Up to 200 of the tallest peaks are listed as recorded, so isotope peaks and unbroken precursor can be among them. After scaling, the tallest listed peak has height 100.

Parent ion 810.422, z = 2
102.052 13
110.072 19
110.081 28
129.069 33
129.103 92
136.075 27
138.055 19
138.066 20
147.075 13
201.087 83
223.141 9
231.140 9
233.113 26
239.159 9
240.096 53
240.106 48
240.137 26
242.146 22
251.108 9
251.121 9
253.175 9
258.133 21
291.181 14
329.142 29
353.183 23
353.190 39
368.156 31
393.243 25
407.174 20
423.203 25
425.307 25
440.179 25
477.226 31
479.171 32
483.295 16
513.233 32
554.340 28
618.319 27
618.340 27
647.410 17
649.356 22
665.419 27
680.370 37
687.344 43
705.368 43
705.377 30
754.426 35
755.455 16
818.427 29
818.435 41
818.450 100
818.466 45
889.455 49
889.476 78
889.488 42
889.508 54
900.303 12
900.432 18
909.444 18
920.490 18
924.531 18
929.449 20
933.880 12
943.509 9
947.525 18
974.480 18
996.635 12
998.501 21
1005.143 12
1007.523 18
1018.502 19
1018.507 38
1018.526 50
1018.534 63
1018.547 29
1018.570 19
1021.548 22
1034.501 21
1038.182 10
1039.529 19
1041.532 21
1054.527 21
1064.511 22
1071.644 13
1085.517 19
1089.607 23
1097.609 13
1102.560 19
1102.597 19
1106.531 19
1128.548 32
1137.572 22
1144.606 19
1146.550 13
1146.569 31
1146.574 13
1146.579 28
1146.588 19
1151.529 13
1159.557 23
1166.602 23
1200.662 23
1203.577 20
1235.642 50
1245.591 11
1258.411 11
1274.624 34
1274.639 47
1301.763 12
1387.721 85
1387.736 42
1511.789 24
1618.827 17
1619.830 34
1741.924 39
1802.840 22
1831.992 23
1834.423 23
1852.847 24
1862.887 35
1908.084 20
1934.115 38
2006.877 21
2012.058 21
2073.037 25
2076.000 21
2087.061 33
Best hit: ATGKM[Oxidation]LSLAEQQLVD
ID confidence: secure
Elemental formula: C68H118N18O25S
Explained intensity: 17%
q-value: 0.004
Protein: Pro-cathepsin H (CTSH, P09668)
Position in protein: 157-171
Taxon: Homo sapiens
Observed mass: 1618.829 Da
Order not shown by the fragments: A1-L6, V14-D15
Matched peaks:
y2 233.11
b7 2+ 353.18
b6 618.32
b7-H2O 687.34
b7 705.37
b8 818.45
b9 889.48
b10 1018.53
b11 1146.58
y11-NH3 1245.59
b12 1274.64
b13 1387.72
precursor 1619.83

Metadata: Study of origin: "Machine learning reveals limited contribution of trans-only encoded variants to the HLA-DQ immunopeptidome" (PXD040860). Sample origin: Homo sapiens. Sample details: run type: fraction series; strain: IHW09072; material: HLA-homozygous B lymphoblastoid cells; medium: RPMI with 15% fetal bovine serum and sodium pyruvate; extract: HLA-DQ-bound peptides (SPVL3 antibody affinity eluate); fraction: RP-HPLC fraction 22. Undigested sample; no protease applied. The instrument used was TripleTOF 5600.